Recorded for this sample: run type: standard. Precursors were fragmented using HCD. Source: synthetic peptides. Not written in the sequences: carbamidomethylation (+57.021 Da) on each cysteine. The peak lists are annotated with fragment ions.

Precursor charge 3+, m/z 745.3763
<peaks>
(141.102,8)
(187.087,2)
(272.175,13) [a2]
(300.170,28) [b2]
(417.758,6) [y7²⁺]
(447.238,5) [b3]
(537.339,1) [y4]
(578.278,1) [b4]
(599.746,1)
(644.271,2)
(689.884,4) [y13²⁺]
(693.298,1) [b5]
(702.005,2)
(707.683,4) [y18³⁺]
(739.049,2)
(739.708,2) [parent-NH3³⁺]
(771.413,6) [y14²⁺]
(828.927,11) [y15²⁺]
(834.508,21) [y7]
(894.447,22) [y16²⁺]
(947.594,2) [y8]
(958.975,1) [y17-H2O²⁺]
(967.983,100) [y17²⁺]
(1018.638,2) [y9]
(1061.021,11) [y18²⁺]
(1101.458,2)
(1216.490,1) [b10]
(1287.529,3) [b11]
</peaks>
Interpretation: IWFMDYGSSEAIPSIYVKK (confidence 99%)
Mods: none
Cleavages seen: 10 of 18
Measured neutral mass: 2233.107 Da
Residues the ladder does not order: G7-E10, P13-I15, Y16-K19